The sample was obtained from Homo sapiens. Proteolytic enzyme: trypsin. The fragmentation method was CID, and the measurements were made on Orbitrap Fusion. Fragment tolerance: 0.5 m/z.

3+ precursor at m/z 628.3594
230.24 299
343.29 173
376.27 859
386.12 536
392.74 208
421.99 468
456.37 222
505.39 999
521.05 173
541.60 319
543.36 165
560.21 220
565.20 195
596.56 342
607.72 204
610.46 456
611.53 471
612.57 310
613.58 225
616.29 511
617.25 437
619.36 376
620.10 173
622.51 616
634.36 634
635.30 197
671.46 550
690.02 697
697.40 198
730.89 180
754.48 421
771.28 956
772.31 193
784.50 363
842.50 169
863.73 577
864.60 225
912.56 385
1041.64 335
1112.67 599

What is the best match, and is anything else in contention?
(tmt)-IISQLQEAHEEK(tmt), 99%

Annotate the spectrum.
mz,ion
343.29,b(1)
376.27,y(1)
392.74,b(5)^2
456.37,b(2)
505.39,y(2)
543.36,b(3)
622.51,parent-18^3
634.36,y(3)
635.30,y(3) iso1
671.46,b(4)
690.02,b(10)^2
754.48,b(11)^2
771.28,y(4) or y(11)^2
784.50,b(5)
842.50,y(5)
912.56,b(6)
1041.64,b(7)
1112.67,b(8)

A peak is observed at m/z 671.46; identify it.
Ion b(4) is the peak at m/z 671.46: the first 4 residues (IISQ), charge 1+.

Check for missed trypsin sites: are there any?
Missed sites: 0.

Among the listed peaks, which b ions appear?
b1, b2, b3, b4, b5, b6, b7, b8, b10 and b11.

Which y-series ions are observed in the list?
y1, y2, y3 and y5.